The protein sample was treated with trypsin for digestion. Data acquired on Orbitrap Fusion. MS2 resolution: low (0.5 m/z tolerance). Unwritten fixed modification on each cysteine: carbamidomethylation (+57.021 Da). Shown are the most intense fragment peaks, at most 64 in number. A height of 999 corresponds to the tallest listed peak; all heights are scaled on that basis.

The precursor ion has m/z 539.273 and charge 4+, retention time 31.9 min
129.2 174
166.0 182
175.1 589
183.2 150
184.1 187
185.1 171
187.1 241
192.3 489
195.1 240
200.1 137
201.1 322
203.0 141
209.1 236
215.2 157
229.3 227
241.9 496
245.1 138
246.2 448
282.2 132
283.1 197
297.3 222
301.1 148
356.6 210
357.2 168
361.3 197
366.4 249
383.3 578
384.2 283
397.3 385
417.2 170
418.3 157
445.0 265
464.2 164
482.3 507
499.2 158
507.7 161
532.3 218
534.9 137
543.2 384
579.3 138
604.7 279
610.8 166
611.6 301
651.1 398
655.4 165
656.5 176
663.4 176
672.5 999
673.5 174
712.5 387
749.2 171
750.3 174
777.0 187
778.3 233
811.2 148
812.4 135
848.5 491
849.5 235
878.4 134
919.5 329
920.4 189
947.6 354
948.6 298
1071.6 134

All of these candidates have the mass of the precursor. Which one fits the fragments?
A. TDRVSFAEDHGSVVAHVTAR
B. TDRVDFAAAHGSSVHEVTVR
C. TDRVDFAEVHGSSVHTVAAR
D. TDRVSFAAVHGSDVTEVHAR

D (TDRVSFAAVHGSDVTEVHAR). A count of matched b and y ions gives 9 for A, 8 for B, 7 for C and 20 for D.

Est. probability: 99%
Matched peaks:
175.1,y1
187.1,b3^2
192.3,y3^2
241.9,y4^2
246.2,y2
383.3,y3
482.3,y4
543.2,b10^2
604.7,y11^2
663.4,b13-H2O^2
672.5,b13^2
712.5,y6
848.5,b8
849.5,b8 13C
947.6,b9